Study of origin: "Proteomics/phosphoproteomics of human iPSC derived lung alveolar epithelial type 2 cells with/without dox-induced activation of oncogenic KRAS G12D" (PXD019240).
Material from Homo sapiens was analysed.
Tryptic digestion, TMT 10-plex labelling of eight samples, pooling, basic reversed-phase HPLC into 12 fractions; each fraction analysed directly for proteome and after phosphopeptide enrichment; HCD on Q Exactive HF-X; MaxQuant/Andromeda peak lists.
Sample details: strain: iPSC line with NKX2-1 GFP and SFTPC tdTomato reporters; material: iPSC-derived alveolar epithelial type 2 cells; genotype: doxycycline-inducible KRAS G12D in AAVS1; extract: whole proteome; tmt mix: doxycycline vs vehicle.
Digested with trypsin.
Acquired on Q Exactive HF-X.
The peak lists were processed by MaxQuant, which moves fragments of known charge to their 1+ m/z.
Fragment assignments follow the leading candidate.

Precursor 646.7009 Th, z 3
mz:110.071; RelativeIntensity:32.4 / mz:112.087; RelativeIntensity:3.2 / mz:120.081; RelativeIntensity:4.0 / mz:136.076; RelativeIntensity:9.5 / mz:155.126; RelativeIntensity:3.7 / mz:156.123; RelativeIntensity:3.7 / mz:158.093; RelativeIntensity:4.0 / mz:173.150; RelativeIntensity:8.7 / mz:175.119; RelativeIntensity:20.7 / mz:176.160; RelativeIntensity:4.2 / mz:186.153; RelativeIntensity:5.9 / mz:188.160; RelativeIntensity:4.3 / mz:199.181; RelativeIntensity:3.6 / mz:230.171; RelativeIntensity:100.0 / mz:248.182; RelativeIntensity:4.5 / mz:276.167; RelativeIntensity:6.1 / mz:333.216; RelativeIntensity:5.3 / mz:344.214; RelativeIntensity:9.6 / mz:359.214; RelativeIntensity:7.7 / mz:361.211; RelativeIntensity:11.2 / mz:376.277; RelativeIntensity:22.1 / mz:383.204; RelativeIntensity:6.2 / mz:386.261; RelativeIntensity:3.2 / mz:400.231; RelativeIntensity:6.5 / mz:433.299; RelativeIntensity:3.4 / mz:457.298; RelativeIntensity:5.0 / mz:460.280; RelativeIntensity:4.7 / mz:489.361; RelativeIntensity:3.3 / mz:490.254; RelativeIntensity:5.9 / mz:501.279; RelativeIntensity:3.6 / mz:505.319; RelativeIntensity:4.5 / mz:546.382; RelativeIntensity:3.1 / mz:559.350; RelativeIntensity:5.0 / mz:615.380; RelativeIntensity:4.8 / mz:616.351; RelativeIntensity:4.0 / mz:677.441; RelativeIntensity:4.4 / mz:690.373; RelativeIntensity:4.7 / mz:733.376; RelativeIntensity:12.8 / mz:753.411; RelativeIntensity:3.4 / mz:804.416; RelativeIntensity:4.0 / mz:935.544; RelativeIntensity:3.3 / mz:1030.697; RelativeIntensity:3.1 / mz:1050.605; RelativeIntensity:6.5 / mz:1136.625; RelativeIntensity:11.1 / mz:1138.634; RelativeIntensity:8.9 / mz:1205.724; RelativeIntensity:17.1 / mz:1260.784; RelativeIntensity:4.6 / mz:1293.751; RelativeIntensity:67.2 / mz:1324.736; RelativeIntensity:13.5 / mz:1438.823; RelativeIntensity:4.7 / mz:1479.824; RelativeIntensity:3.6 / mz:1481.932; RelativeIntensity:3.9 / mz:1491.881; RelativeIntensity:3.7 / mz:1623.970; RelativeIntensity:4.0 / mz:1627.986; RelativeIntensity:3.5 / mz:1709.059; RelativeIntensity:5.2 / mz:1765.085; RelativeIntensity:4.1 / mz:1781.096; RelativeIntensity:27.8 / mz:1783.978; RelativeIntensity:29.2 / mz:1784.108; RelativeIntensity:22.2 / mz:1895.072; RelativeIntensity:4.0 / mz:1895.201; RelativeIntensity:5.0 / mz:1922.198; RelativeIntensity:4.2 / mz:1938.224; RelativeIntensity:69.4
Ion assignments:
175.12  y1 +R
400.23  y4 +PGA
501.28  y5 +T
1205.72  y9
361.21  b1 +[TMT6plex]-M
460.28  b2 +V
733.38  b5 +SAD
804.42  b6 +A
1324.74  b8 +YK[TMT6plex]
158.09  y1-NH3
383.20  y4-NH3
333.22  a1
112.09  imm R-NH3
136.08  imm Y
230.17  cleaved tag
Leading candidate: [TMT6plex]-MVSADAYK[TMT6plex]ITPGAR
Conf.: confident, 99%
PTMs: a TMT 6/10/11-plex tag on the N-terminus and a TMT 6/10/11-plex tag on K8
Explained intensity: 32%
Backbone bonds with an ion: 8 of 13
Protein: 2',3'-cyclic-nucleotide 3'-phosphodiesterase (CNP, P09543)
Location: 80-93
Protein's organism: Homo sapiens
Order not fixed by the main ion series: S3-D5, Y7-K8, P11-A13